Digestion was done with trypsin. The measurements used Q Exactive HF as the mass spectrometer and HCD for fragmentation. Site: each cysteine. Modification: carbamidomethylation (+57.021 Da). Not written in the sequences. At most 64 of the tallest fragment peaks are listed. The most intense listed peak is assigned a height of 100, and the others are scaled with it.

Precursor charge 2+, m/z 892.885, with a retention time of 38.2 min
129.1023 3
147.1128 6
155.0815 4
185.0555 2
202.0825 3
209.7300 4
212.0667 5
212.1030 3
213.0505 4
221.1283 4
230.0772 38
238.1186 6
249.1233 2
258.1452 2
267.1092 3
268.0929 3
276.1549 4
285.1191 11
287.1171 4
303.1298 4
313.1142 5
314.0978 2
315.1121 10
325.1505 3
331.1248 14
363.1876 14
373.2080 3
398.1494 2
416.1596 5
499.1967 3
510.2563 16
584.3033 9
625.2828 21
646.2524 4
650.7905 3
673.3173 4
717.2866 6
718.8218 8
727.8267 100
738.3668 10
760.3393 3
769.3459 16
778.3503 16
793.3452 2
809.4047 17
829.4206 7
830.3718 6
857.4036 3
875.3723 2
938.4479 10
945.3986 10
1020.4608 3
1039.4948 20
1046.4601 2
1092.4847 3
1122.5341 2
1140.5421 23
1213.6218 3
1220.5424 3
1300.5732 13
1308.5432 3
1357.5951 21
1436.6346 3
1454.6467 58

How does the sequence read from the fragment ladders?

Converting the precursor at m/z 892.885 (2+) to neutral mass gives 1783.755 Da.

y series, C-terminal residue first, counted from water plus a proton (19.018):
y1 147.1128: +128.0950 = K
y2 276.1549: +129.0421 = E
y3 363.1876: +87.0327 = S
y4 510.2563: +147.0687 = F
y5 625.2828: +115.0265 = D
y6 738.3668: +113.0840 = L/I
y7 809.4047: +71.0379 = A
y8 938.4479: +129.0432 = E
y9 1039.4948: +101.0469 = T
y10 1140.5421: +101.0473 = T
y11 1300.5732: +160.0311 = C(+57.02)
y12 1357.5951: +57.0219 = G
y13 1454.6467: +97.0516 = P
Final y -> MH+: 330.12 = a gap, left open

Stepping through the b ions from the N-terminus, beginning from a proton (1.007):
b2 230.0772: +229.0699 = possibly D + N
b3 331.1248: +101.0476 = T

Partial sequence: (229.0699 Da)TPGCTTEALDFSEK. Any L could be I.

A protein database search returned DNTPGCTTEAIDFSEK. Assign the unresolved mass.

229.0699 Da is DN, whose residues add up to 229.070.
Whole peptide: calculated 1783.757 Da, measured 1783.755.

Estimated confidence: 99%
Ion assignments:
147.1128,y1 +K
276.1549,y2 +E
363.1876,y3 +S
510.2563,y4 +F
625.2828,y5 +D
738.3668,y6 +I
809.4047,y7 +A
938.4479,y8 +E
1039.4948,y9 +T
1140.5421,y10 +T
1300.5732,y11 +C
650.7905,y11^2
1357.5951,y12 +G
1454.6467,y13 +P
727.8267,y13^2
778.3503,y14^2 +T
230.0772,b2 +DN
331.1248,b3 +T
129.1023,y1-H2O
258.1452,y2-H2O
1122.5341,y10-H2O
1436.6346,y13-H2O
718.8218,y13-H2O^2
769.3459,y14-H2O^2
212.0667,b2-H2O
213.0505,b2-NH3
313.1142,b3-H2O
314.0978,b3-NH3
202.0825,a2
303.1298,a3
155.0815,int(PG)
315.1121,int(PGC)
416.1596,int(TPGC)
646.2524,int(PGCTTE)